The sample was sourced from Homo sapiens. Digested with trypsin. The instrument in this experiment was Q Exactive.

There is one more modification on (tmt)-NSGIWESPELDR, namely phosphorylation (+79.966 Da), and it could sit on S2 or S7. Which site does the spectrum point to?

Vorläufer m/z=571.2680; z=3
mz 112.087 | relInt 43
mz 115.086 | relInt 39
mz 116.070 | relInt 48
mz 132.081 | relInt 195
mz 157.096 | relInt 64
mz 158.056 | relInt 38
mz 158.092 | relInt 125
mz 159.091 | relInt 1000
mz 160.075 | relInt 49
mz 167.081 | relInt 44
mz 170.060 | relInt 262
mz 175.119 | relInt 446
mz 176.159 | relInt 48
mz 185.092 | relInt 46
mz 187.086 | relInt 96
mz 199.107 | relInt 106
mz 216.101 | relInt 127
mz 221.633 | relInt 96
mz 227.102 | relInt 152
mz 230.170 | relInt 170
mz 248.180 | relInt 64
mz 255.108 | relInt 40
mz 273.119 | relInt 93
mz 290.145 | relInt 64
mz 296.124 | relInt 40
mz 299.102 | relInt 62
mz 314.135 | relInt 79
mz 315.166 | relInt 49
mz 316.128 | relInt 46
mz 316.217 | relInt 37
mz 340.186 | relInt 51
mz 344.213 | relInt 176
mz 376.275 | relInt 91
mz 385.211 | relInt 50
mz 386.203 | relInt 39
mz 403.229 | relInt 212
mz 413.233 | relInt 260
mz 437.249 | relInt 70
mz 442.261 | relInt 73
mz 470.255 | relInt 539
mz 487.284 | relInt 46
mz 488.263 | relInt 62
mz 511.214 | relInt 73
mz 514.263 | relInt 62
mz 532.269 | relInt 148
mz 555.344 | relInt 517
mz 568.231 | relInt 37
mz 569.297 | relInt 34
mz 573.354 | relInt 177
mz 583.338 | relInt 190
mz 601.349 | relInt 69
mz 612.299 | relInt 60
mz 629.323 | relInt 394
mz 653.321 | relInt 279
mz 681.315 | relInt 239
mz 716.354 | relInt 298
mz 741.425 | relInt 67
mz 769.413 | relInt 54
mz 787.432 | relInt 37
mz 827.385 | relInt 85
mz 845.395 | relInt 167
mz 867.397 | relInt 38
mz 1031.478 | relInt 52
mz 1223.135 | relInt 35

The modified site is S2, giving (tmt)-NS(ph)GIWESPELDR. There is a fit between b(4) at 681.315, y(6) at 716.354 and y(7) at 845.395 and S2, and none between b(4) at 681.315, y(6) at 716.354 and y(7) at 845.395 and S7.

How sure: 0.99
Ion assignments: [(112.09, "immonium R-NH3"), (157.10, "internal-SP-CO"), (158.09, "y(1)-NH3"), (159.09, "immonium W"), (167.08, "internal-SP-H2O"), (175.12, "y(1)"), (185.09, "internal-SP"), (199.11, "internal-PE-CO"), (227.10, "internal-PE"), (230.17, "tag ion"), (273.12, "y(2)-NH3"), (290.15, "y(2)"), (296.12, "internal-ESP-H2O"), (314.14, "internal-ESP"), (315.17, "y(5)²⁺"), (316.13, "internal-WE"), (316.22, "a(1)"), (340.19, "internal-PEL"), (344.21, "b(1)"), (386.20, "y(3)-NH3"), (403.23, "y(3)"), (413.23, "b(2)-H3PO4"), (470.26, "b(3)-H3PO4"), (511.21, "b(2)"), (514.26, "y(4)-H2O"), (532.27, "y(4)"), (568.23, "b(3)"), (583.34, "b(4)-H3PO4"), (612.30, "y(5)-NH3"), (629.32, "y(5)"), (653.32, "a(4)"), (681.32, "b(4)"), (716.35, "y(6)"), (769.41, "b(5)-H3PO4"), (827.39, "y(7)-H2O"), (845.40, "y(7)"), (867.40, "b(5)"), (1031.48, "y(8)")]